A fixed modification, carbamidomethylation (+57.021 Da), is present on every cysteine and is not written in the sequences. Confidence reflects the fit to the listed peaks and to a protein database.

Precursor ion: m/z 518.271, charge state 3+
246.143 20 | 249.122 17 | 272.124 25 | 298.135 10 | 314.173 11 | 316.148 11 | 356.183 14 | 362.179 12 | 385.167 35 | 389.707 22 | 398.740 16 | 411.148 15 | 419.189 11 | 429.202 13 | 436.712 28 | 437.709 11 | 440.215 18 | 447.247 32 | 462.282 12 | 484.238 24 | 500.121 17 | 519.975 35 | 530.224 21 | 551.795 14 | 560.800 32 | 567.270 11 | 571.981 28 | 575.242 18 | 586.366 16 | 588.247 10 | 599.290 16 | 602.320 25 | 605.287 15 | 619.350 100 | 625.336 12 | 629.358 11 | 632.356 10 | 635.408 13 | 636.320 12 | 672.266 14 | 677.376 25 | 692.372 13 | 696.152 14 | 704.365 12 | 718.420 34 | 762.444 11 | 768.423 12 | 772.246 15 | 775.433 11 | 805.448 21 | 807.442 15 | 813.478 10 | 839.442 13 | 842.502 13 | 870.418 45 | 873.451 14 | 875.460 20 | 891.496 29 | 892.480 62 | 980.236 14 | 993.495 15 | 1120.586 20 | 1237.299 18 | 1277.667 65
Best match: EFGVDLSSVTGTGRK, very likely
Monoisotopic mass: 1551.7893 Da
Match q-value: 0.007
Order not fixed by the main ion series: E1-V4, D5-L6, T10-K15
Annotated peaks: 619.350 y6 | 892.480 y9 | 718.420 y7 | 560.800 y11++ | 272.124 GVD internal | 602.320 y6-NH3 | 805.448 y8 | 530.224 b5-H2O | 1120.586 y11 | 875.460 y9-NH3 | 249.122 a2 | 551.795 y11-H2O++ | 316.148 DLS internal | 419.189 FGVD internal

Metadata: Peptides were produced with trypsin as the protease. Source instrument: timsTOF Pro.